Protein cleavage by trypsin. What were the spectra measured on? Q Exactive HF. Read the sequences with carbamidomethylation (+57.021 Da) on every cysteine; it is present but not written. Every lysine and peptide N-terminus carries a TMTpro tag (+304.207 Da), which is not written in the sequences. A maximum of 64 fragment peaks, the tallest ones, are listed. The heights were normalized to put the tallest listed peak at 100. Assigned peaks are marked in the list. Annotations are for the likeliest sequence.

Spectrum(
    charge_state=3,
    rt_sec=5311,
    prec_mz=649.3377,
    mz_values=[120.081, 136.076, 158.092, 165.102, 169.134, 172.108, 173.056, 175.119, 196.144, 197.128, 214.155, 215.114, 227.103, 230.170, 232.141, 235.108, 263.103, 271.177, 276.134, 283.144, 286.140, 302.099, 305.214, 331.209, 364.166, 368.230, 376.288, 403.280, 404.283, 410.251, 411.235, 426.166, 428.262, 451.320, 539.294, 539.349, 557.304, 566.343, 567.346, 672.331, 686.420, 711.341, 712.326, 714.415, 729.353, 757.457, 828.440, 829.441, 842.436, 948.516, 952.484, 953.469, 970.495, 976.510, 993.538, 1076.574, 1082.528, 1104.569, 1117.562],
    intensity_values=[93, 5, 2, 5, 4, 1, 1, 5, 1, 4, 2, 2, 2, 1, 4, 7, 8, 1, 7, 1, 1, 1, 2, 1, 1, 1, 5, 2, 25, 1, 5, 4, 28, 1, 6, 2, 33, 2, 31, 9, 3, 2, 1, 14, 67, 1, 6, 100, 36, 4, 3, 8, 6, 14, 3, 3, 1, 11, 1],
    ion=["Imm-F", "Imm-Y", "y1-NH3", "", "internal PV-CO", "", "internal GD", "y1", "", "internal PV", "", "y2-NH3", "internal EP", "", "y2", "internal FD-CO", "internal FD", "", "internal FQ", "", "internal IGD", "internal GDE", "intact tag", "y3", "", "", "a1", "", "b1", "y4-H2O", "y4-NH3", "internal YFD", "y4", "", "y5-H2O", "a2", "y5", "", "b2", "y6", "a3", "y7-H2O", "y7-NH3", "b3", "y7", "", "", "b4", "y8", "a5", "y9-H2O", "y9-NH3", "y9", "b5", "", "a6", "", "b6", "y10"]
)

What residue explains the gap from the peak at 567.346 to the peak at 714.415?
The gap is 147.069, which matches phenylalanine (F), residue mass 147.068.

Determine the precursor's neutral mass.
From (m/z − 1.00728) × 3 we get 1944.991 Da.

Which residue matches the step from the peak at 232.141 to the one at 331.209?
A residue mass of 99.068, that of valine (V), matches the observed gap of 99.068.

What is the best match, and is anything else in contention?
VYFDFQIGDEPVGR
Est. probability: 99%

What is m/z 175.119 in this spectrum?
m/z 175.119 represents y1, namely the last residue (R), charge 1+.

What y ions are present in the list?
y1, y2, y3, y4, y5, y6, y7, y8, y9 and y10.

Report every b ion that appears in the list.
b1, b2, b3, b4, b5 and b6.